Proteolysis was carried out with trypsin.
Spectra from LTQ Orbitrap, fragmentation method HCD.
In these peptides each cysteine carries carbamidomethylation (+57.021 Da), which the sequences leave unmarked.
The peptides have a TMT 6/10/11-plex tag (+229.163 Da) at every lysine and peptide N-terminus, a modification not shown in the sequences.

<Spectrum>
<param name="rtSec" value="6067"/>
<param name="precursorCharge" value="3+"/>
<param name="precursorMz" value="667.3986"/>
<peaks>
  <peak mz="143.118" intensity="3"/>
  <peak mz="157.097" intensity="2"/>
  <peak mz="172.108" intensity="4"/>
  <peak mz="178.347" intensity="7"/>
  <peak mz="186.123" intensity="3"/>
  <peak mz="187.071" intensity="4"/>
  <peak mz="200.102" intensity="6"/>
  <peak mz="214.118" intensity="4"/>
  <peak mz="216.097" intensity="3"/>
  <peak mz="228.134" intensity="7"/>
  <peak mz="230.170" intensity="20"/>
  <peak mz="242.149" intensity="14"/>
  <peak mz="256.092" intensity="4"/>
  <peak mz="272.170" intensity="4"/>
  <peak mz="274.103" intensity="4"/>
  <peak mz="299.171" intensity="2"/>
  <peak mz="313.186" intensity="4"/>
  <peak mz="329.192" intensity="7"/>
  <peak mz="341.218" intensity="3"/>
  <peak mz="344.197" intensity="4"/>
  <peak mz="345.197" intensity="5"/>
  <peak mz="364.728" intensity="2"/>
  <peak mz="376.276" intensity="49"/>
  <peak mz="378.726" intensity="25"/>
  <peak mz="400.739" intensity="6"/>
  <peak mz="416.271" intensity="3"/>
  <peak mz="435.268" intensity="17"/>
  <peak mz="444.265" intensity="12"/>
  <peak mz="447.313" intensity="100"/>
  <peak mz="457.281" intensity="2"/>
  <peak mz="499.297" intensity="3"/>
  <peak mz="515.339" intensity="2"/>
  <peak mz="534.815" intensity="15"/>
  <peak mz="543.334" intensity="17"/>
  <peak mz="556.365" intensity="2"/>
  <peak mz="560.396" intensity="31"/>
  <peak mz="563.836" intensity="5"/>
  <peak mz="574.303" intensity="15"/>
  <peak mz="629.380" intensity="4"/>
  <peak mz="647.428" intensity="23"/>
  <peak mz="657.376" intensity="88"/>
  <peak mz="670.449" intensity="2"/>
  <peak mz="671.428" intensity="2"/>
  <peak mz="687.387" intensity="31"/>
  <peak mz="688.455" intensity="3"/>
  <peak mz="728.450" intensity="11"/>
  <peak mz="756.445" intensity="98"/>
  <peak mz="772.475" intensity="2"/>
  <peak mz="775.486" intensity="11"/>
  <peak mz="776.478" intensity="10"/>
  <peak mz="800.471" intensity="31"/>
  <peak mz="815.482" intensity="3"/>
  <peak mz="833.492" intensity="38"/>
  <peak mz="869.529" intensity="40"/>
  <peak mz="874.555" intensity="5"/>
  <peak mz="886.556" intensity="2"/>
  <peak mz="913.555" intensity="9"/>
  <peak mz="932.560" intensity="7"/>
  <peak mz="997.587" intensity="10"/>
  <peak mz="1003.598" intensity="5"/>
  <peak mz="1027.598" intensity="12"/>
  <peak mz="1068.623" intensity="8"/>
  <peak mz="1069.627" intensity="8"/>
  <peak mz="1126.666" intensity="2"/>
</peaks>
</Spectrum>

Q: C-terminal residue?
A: Lysine, i.e. K.

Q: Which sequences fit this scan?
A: DVVNVLQAVGESLAK
Confidence: confident

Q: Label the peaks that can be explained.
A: internal VG = 157.097; internal QA-CO = 172.108; internal VN-CO = 186.123; internal GE = 187.071; internal QA = 200.102; internal VN = 214.118; internal AVG = 228.134; whole tag = 230.170; internal LQ = 242.149; internal GES-H2O = 256.092; internal GES = 274.103; internal QAV = 299.171; internal VVN = 313.186; internal VLQ = 341.218; b(1) = 345.197; y(1) = 376.276; a(2) = 416.271; b(2) = 444.265; y(2) = 447.313; a(3) = 515.339; b(3) = 543.334; y(3) = 560.396; a(4) = 629.380; y(4) = 647.428; b(4) = 657.376; a(5) = 728.450; b(5) = 756.445; y(5) = 776.478; y(6)-H2O = 815.482; y(6) = 833.492; b(6) = 869.529; y(7) = 932.560; b(7) = 997.587; y(8) = 1003.598; b(8) = 1068.623; b(8) 13C = 1069.627

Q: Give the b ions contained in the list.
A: b1, b2, b3, b4, b5, b6, b7 and b8.